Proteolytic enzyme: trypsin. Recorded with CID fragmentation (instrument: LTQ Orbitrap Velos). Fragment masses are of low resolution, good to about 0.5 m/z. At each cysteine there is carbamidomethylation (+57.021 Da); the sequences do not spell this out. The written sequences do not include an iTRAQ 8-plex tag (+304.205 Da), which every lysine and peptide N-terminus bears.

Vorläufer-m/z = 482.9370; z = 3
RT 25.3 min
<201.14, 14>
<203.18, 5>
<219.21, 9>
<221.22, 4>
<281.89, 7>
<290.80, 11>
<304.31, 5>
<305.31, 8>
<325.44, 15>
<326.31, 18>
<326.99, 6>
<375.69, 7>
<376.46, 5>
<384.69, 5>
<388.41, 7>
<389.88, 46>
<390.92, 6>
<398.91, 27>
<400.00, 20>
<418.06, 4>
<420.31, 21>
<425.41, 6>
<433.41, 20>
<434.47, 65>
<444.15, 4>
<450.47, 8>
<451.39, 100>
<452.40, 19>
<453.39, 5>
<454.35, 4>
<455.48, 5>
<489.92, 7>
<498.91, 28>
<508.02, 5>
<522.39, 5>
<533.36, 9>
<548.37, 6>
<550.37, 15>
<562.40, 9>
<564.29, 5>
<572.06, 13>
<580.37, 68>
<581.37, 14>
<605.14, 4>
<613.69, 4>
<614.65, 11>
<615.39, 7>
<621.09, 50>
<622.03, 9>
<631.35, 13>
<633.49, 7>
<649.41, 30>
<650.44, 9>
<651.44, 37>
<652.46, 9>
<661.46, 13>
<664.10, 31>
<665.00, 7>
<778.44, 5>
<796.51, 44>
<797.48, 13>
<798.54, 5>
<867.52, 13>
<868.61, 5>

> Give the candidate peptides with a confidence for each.
QDTFAEK
Probability: 99%

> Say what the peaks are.
m/z 290.80: y(2)++
m/z 326.31: y(3)++
m/z 389.88: b(4)-H2O++
m/z 398.91: b(4)++
m/z 433.41: b(1) or y(1)-H2O
m/z 434.47: b(5)++
m/z 450.47: y(5)++
m/z 451.39: y(1)
m/z 452.40: y(1) isotope
m/z 498.91: b(6)++ or y(6)-H2O++
m/z 508.02: y(6)++
m/z 548.37: b(2)
m/z 562.40: y(2)-H2O
m/z 580.37: y(2)
m/z 581.37: y(2) isotope
m/z 631.35: b(3)-H2O
m/z 633.49: y(3)-H2O
m/z 649.41: b(3)
m/z 650.44: b(3) isotope
m/z 651.44: y(3)
m/z 652.46: y(3) isotope
m/z 778.44: b(4)-H2O
m/z 796.51: b(4)
m/z 797.48: b(4) isotope
m/z 867.52: b(5)
m/z 868.61: b(5) isotope